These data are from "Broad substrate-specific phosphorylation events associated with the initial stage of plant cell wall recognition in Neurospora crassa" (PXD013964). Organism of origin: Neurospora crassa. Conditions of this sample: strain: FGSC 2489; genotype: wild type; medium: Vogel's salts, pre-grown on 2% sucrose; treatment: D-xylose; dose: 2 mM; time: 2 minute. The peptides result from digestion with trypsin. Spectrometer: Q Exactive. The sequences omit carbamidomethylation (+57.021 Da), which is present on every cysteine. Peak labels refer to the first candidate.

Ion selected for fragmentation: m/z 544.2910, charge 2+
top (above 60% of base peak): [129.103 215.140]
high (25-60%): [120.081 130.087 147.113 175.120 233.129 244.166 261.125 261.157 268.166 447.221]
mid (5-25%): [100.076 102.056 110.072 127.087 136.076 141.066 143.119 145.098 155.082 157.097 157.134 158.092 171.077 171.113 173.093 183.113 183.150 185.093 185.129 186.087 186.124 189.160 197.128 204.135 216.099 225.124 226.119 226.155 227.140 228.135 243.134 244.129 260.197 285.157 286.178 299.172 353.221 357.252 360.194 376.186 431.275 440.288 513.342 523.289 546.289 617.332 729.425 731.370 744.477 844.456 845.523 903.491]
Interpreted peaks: a1 (102.056) | y1-H2O (129.103) | y1-NH3 (130.087) | y1 (147.113) | a2 (215.140) | b2-H2O (225.124) | b2 (243.134) | y2-NH3 (244.129) | y2 (261.157) | NAV internal (285.157) | LNA internal (299.172) | y3 (376.186) | y4 (447.221) | b5-H2O (523.289) | y5 (546.289) | y6 (617.332) | y7 (731.370) | y8 (844.456)
Proposed sequence: ELLNAVADNK via the M+1 peak
Assignment confidence: 90%
Mods: none
Molecular formula: C46H79N13O17
Order not fixed by the main ion series: E1-L2